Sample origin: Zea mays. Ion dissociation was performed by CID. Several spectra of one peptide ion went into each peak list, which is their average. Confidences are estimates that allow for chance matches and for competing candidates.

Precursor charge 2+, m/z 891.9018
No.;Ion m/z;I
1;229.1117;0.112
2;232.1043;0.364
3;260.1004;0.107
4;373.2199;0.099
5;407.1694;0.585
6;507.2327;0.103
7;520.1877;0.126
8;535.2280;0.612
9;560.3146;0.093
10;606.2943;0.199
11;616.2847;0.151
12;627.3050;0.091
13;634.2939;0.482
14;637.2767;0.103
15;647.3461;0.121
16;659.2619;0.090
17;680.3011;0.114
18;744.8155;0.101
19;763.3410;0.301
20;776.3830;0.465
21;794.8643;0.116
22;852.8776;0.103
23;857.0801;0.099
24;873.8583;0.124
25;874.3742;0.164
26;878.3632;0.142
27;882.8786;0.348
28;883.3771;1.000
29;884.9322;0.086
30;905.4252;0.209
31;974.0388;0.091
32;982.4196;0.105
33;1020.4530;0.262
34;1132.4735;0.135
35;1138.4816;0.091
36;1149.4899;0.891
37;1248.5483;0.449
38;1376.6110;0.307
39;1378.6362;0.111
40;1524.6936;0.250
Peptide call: C(+57.02)VFQVEDEESNTGIR (almost certain, 99%)
Elemental formula: C73H115N21O29S; Monoisotopic mass: 1781.7890 Da; Backbone bonds with an ion: 9 of 14; Residues the ladder does not order: C1-V2, N11-R15
Explained peaks:
* 883.3771 = precursor-NH3(2+)
* 1149.4899 = y10
* 535.2280 = b4
* 407.1694 = b3
* 634.2939 = b5
* 776.3830 = y7
* 1248.5483 = y11
* 232.1043 = a2
* 882.8786 = precursor-H2O(2+)
* 1376.6110 = y12
* 763.3410 = b6
* 1020.4530 = y9
* 905.4252 = y8
* 606.2943 = a5
* 616.2847 = b5-H2O
* 878.3632 = b7
* 1132.4735 = y10-NH3
* 647.3461 = y6
* 680.3011 = y12-NH3(2+)
* 229.1117 = VE internal
* 260.1004 = b2
* 507.2327 = a4
* 560.3146 = y5